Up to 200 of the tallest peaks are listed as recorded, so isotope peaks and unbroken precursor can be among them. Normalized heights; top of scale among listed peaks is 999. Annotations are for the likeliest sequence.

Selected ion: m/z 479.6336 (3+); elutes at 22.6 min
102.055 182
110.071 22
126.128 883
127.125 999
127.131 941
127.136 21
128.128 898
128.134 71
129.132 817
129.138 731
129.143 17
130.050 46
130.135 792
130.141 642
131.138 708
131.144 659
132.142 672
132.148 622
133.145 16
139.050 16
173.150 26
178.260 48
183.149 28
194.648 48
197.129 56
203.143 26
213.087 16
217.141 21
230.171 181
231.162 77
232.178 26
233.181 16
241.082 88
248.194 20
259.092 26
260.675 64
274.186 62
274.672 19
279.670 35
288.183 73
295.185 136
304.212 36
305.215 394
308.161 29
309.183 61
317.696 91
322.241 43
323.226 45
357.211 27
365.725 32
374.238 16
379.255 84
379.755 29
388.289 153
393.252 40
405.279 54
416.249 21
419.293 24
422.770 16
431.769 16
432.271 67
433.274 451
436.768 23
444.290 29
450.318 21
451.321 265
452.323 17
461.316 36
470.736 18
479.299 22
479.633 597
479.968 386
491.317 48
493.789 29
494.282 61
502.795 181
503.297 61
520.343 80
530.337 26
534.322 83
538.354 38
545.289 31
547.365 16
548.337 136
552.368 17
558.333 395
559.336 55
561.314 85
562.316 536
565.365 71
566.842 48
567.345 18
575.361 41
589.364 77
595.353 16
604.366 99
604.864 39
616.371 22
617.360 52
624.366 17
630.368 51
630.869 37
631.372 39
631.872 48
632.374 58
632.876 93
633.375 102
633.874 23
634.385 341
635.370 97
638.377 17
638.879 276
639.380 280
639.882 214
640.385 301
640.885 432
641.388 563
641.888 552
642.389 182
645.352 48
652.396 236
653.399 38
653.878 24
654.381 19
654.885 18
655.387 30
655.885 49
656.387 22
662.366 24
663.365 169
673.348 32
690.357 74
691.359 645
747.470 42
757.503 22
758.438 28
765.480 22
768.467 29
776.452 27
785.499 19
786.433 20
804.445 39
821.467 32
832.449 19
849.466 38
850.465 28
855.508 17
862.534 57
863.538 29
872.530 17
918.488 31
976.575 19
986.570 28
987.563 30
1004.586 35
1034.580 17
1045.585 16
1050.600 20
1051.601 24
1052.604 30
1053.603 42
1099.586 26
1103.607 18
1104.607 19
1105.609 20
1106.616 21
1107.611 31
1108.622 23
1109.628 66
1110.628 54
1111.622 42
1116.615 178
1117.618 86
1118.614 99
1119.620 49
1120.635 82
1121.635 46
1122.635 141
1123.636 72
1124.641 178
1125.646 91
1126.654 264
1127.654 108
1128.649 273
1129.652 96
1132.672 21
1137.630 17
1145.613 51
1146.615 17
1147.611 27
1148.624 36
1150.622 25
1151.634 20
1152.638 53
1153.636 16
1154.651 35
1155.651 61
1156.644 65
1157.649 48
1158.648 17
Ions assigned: 451.321 [y1 +K[TMTpro]] | 565.365 [y2 +N] | 652.396 [y3 +S] | 765.480 [y4 +L] | 862.534 [y5 +P] | 431.769 [y5(2+)] | 976.575 [y6 +N] | 461.316 [b1 +[TMTpro]-R] | 231.162 [b1(2+)] | 575.361 [b2 +N] | 288.183 [b2(2+)] | 785.499 [b4 +PL] | 393.252 [b4(2+)] | 872.530 [b5 +S] | 436.768 [b5(2+)] | 986.570 [b6 +N] | 493.789 [b6(2+)] | 548.337 [y2-17] | 274.672 [y2-17(2+)] | 634.385 [y3-18] | 635.370 [y3-17] | 317.696 [y3-18(2+)] | 747.470 [y4-18] | 374.238 [y4-18(2+)] | 422.770 [y5-18(2+)] | 558.333 [b2-17] | 279.670 [b2-17(2+)] | 655.387 [b3-17] | 768.467 [b4-17] | 855.508 [b5-17] | 547.365 [a2] | 757.503 [a4] | 479.633 [parent(3+)] | 305.215 [whole tag] | 126.128 [reporter ion] | 127.125 [reporter ion] | 127.131 [reporter ion] | 127.136 [reporter ion] | 128.128 [reporter ion] | 128.134 [reporter ion] | 129.132 [reporter ion] | 129.138 [reporter ion] | 129.143 [reporter ion] | 130.135 [reporter ion] | 130.141 [reporter ion] | 131.138 [reporter ion] | 131.144 [reporter ion] | 132.142 [reporter ion] | 132.148 [reporter ion] | 133.145 [reporter ion] | 452.323 [y1 iso1] | 479.968 [parent(3+) iso1] | 559.336 [b2-17 iso1] | 653.399 [y3 iso1] | 656.387 [b3-17 iso1] | 863.538 [y5 iso1]
Proposed peptide: [TMTpro]-RNPLSNK[TMTpro] (0.99)
Modifications: a TMTpro tag on the N-terminus and a TMTpro tag on K7
Chemical formula: C50[13C]14H111N15[15N]4O17
Monoisotopic mass: 1435.8756 Da
Mass error: +2.3 ppm
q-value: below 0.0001
Source protein: Dehydrogenase/reductase SDR family member 4 (Dhrs4, Q99LB2)

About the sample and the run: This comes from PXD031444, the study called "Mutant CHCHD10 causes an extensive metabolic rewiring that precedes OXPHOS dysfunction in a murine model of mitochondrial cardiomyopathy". The sample originates from Mus musculus. Conditions of this sample: material: heart. Digestion: trypsin. MS instrument: Orbitrap Fusion Lumos | fragmentation: HCD.